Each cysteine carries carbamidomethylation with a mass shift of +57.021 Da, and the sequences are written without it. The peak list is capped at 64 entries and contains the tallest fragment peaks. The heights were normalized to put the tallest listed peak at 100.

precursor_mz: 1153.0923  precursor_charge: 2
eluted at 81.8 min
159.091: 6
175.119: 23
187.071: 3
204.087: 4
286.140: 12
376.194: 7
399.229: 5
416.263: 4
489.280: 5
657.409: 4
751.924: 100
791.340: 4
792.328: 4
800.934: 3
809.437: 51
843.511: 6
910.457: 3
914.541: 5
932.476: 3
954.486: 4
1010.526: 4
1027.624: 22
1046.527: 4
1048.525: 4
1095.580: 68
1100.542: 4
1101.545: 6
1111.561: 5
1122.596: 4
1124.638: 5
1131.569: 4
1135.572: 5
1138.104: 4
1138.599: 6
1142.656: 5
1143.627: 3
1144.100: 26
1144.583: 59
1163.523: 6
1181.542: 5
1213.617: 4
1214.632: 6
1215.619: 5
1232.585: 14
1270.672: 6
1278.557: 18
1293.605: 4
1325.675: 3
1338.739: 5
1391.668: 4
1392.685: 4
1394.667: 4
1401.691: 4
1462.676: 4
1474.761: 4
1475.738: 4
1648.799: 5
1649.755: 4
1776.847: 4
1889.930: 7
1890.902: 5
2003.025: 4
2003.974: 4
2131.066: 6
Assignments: y1 175.119, b2 187.071, b3 286.140, b4 399.229, y3 416.263, y5 657.409, y13^2 751.924, y14-17^2 800.934, y14^2 809.437, y7 843.511, y16^2 910.457, y8 914.541, y18^2 1010.526, y9 1027.624, y20^2 1095.580, y10-18 1124.638, y10 1142.656, precursor-18^2 1144.100, precursor-17^2 1144.583, b11 1163.523, b12 1278.557, y12-17 1338.739, b14 1462.676, b16 1648.799, b17 1776.847, b18 1889.930, b19 2003.025, b20 2131.066
Peptide: DAVLSSDDFGRDLASVQLLQR (0.99)
Modified residues: none | Formula: C98H161N29O35 | Calculated monoisotopic mass: 2304.1710 Da | Precursor error: -0.4 ppm | Share of listed intensity explained: 73% | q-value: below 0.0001 | Order taken from the database: S6-D7, F9-R11, S15-V16

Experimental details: Taxonomy: Nasonia vitripennis. The digest was prepared with trypsin. MS/MS acquired on Q Exactive HF.